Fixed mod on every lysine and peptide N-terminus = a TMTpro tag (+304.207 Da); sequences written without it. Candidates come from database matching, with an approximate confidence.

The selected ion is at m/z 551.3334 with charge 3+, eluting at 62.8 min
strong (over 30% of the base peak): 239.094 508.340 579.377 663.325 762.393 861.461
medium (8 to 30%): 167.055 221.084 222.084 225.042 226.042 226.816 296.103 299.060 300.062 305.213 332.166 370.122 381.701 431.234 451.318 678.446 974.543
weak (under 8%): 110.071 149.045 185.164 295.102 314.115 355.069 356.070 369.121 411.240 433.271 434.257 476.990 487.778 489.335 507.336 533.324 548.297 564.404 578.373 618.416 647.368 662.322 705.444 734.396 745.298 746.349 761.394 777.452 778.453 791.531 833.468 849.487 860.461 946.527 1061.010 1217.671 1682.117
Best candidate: ENDVVLVAGK (99%)
Formula: C61[13C]14H128N14[15N]4O22
Monoisotopic mass: 1650.9802 Da
Matched intensity: 61%
Neutral mass: 1650.978 Da
Residues the ladder does not order: none
Assignments:
* 451.318 = y1
* 508.340 = y2
* 579.377 = y3
* 678.446 = y4
* 791.531 = y5
* 434.257 = b1
* 548.297 = b2
* 663.325 = b3
* 762.393 = b4
* 861.461 = b5
* 974.543 = b6
* 734.396 = a4
* 833.468 = a5
* 305.213 = whole tag

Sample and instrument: The protein sample was treated with trypsin for digestion. The data come from Orbitrap Fusion Lumos.